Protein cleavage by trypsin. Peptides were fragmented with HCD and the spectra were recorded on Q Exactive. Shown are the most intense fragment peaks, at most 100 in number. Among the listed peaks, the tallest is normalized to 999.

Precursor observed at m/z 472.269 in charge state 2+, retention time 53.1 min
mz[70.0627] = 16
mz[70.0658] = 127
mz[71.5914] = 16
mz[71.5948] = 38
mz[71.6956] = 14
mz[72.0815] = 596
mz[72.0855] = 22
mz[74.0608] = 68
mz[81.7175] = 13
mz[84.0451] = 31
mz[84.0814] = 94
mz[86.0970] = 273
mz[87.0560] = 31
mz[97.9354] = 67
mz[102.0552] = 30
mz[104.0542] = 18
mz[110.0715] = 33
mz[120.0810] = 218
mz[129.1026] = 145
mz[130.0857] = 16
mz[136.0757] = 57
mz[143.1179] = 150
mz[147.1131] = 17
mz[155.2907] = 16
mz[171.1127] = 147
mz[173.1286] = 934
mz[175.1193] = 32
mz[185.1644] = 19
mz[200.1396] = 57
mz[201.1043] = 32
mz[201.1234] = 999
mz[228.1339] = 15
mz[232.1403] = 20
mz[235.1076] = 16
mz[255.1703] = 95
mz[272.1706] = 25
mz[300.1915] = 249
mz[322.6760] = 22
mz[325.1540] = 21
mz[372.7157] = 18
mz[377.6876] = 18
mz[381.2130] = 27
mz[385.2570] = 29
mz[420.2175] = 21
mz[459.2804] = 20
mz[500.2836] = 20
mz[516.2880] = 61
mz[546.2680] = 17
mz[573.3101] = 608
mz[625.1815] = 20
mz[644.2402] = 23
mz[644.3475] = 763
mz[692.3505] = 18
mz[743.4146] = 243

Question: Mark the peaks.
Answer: y1 (175.1193); y2 (232.1403); y5 (516.2880); y6 (573.3101); y7 (644.3475); y7++ (322.6760); y8 (743.4146); b2 (201.1234); b3 (300.1915); a2 (173.1286); int VA-CO (143.1179); int VA (171.1127); int NL-CO (200.1396); int NL (228.1339); V immonium (72.0815); L/I immonium (86.0970); N immonium (87.0560)

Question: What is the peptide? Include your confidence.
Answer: SLVAGGNLGR (prob. 99%)

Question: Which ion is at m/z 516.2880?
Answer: Ion: y5. m/z: 516.2880. Corresponds to the last 5 residues (GNLGR), charge 1+.

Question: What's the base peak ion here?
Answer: m/z 201.1234 is identified as b2, representing the first 2 residues (SL), charge 1+.